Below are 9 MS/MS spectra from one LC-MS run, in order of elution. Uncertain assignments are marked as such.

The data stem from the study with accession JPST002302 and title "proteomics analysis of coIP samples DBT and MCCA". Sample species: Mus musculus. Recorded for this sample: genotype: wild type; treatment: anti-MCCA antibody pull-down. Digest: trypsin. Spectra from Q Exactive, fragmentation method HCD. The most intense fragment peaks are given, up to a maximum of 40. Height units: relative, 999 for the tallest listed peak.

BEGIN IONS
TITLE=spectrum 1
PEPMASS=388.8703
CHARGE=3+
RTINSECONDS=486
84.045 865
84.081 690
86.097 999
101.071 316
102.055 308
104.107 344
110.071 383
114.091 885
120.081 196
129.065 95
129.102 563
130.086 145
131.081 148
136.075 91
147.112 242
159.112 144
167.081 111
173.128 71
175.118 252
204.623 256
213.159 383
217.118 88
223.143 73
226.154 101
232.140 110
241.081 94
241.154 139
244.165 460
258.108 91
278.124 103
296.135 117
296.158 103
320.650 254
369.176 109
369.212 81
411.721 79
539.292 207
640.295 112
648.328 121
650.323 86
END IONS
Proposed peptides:
- [Acetyl]-VVQEQGTHPK	0.85
Mods: acetylation on the N-terminus
Bonds covered: 5 of 9
Residues the ladder does not order: V1-V2, E4-Q5, G6-H8
Fragment ions:
147.112 → y1
244.165 → y2
539.292 → y5
241.154 → b2
369.212 → b3
129.102 → y1-H2O
130.086 → y1-NH3
226.154 → y2-H2O
650.323 → y6-NH3
223.143 → b2-H2O
114.091 → a1
213.159 → a2
278.124 → internal GTH-H2O
296.135 → internal GTH
84.045 → imm E-H2O
84.081 → imm K-NH3
101.071 → imm Q
102.055 → imm E
110.071 → imm H

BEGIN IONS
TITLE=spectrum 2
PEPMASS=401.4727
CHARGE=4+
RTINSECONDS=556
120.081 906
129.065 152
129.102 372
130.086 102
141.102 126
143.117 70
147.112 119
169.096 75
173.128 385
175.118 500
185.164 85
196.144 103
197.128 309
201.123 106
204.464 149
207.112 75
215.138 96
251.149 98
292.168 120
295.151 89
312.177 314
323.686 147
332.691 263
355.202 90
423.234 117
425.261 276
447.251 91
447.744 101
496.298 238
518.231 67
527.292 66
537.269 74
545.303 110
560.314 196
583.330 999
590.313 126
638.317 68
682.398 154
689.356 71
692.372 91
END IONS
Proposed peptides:
- KK[Carbamidomethyl]GSSFQTVSALHR	0.65
- K[Carbamidomethyl]KGSSFQTVSALHR	0.10
Same sequence; the site is what is uncertain.
Fragment ions, taking the likeliest candidate:
175.118 → y1
312.177 → y2
425.261 → y3
496.298 → y4
583.330 → y5
292.168 → y5²⁺
682.398 → y6
545.303 → b5
692.372 → b6
295.151 → y2-NH3
447.251 → y8-H2O²⁺
447.744 → y8-NH3²⁺
527.292 → b5-H2O
173.128 → internal TV-CO
201.123 → internal TV
251.149 → internal LH
120.081 → imm F

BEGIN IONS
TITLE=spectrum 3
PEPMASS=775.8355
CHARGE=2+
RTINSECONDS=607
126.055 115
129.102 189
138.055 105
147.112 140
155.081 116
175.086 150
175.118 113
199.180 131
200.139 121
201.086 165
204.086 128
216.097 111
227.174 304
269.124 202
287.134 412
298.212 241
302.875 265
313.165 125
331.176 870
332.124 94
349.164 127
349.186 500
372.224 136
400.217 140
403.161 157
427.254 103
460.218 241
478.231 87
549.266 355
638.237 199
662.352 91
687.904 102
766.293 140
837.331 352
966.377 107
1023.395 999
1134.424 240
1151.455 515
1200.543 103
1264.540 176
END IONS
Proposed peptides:
- ATNLQGEAQC[Carbamidomethyl]EC[Propionamide]R	0.90
Mods: carbamidomethylation on C10 and propionamide on C12
Bonds covered: 9 of 12
Residues the ladder does not order: A1-N3, C10-E11
Fragment ions:
175.118 → y1
349.164 → y2
638.237 → y4
766.293 → y5
837.331 → y6
966.377 → y7
1023.395 → y8
1151.455 → y9
1264.540 → y10
287.134 → b3
400.217 → b4
1134.424 → y9-NH3
155.081 → b2-H2O
269.124 → b3-H2O
372.224 → a4
201.086 → internal EA
216.097 → internal TN

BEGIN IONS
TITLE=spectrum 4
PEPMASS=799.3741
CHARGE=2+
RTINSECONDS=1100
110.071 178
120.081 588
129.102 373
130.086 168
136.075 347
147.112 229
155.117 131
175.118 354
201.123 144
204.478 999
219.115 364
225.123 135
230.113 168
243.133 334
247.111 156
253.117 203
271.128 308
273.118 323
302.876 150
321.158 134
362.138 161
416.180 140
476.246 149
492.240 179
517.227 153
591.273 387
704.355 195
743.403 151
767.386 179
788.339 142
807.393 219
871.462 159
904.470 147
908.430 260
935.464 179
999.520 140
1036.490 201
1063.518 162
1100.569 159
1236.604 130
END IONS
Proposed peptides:
- ESFDSQSLIN[Deamidated]NQSK	0.80
Fragment ions:
147.112 → y1
476.246 → y4
591.273 → y5
704.355 → y6
904.470 → y8
129.102 → y1-H2O
130.086 → y1-NH3
120.081 → imm F

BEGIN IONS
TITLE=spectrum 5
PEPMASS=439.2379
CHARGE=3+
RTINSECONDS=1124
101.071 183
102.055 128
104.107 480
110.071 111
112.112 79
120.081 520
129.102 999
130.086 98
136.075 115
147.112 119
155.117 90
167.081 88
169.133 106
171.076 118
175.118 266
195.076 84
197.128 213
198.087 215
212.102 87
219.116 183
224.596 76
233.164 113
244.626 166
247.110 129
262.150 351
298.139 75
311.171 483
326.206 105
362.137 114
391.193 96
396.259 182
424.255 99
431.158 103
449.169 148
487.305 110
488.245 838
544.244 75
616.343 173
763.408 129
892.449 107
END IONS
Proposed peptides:
- [Delta:H(2)C(2)]-LGNIEFKPESR	0.90
Mods: an acetaldehyde adduct on the N-terminus
Bonds covered: 9 of 10
Residues the ladder does not order: L1-G2
Fragment ions:
175.118 → y1
262.150 → y2
391.193 → y3
488.245 → y4
244.626 → y4²⁺
616.343 → y5
763.408 → y6
892.449 → y7
197.128 → b2
311.171 → b3
424.255 → b4
112.112 → a1
169.133 → a2
396.259 → a4
102.055 → imm E
120.081 → imm F

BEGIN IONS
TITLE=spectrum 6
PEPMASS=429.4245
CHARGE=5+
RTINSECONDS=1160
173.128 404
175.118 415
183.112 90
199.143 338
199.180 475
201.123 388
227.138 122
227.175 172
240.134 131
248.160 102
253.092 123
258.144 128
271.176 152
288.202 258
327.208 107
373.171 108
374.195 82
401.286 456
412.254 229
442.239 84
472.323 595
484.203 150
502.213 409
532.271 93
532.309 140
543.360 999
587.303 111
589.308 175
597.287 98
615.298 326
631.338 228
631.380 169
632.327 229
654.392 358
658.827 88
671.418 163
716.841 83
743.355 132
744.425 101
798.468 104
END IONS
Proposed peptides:
- LLGSLDIDHNQYK[Carbamidomethyl]FGHTK	0.25
- LLGSLDIDH[Carbamidomethyl]NQYKFGHTK	0.10
Same sequence; the site is what is uncertain.
Fragment ions, taking the likeliest candidate:
248.160 → y2
442.239 → y4
589.308 → y5
658.827 → y10²⁺
227.175 → b2
199.180 → a2

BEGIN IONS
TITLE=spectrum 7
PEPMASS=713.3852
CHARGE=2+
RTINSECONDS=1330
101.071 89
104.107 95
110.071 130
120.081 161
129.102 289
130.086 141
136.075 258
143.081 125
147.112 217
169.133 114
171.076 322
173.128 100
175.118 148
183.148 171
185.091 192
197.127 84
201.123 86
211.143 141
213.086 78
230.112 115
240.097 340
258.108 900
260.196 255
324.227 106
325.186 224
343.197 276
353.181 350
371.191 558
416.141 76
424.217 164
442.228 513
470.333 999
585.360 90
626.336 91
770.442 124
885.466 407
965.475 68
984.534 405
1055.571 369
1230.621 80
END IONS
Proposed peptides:
- [Delta:H(2)C(2)]-SGSLAVDNADPILK	0.85
Mods: an acetaldehyde adduct on the N-terminus
Bonds covered: 10 of 13
Residues the ladder does not order: S1-G2, N8-A9, P11-I12
Fragment ions:
147.112 → y1
260.196 → y2
470.333 → y4
585.360 → y5
770.442 → y7
885.466 → y8
984.534 → y9
1055.571 → y10
171.076 → b2
258.108 → b3
371.191 → b4
442.228 → b5
129.102 → y1-H2O
130.086 → y1-NH3
240.097 → b3-H2O
353.181 → b4-H2O
424.217 → b5-H2O
143.081 → a2
230.112 → a3
343.197 → a4
173.128 → internal SL-CO
183.148 → internal PI-CO
185.091 → internal DP-CO
201.123 → internal SL
211.143 → internal PI
213.086 → internal DP
324.227 → internal PIL
416.141 → internal DNAD

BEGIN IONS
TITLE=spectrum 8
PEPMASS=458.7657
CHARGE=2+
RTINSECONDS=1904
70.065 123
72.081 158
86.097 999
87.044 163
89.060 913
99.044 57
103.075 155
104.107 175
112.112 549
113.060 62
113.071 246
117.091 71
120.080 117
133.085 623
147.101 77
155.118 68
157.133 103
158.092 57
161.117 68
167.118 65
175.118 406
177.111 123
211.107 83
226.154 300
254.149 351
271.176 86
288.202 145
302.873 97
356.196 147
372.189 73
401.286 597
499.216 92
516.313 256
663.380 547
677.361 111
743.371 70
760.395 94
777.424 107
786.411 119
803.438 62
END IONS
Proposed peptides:
- [Delta:H(2)C(2)]-LNFDLLR	0.85
Mods: an acetaldehyde adduct on the N-terminus
Bonds covered: 6 of 6
Residues the ladder does not order: none
Fragment ions:
175.118 → y1
288.202 → y2
401.286 → y3
516.313 → y4
663.380 → y5
777.424 → y6
254.149 → b2
158.092 → y1-NH3
271.176 → y2-NH3
760.395 → y6-NH3
499.216 → b4-NH3
112.112 → a1
226.154 → a2
86.097 → imm L/I
120.080 → imm F

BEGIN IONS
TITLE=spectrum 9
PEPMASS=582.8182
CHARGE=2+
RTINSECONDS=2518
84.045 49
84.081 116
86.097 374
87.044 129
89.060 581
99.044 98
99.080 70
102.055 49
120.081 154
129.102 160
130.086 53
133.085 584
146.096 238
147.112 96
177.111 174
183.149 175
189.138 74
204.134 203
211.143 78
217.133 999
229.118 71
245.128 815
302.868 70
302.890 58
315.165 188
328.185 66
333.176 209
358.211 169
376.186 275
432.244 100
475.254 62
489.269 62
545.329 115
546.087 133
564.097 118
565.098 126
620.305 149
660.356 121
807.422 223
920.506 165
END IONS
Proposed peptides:
- [Delta:H(2)C(2)]-FALFDLVEGK	0.85
Mods: an acetaldehyde adduct on the N-terminus
Bonds covered: 8 of 9
Residues the ladder does not order: F1-A2
Fragment ions:
147.112 → y1
204.134 → y2
333.176 → y3
432.244 → y4
545.329 → y5
660.356 → y6
807.422 → y7
920.506 → y8
245.128 → b2
358.211 → b3
620.305 → b5
129.102 → y1-H2O
130.086 → y1-NH3
315.165 → y3-H2O
146.096 → a1
217.133 → a2
229.118 → internal DL
328.185 → internal DLV
376.186 → internal LFD
475.254 → internal FDLV
489.269 → internal LFDL
84.045 → imm E-H2O
84.081 → imm K-NH3
86.097 → imm L/I
102.055 → imm E
120.081 → imm F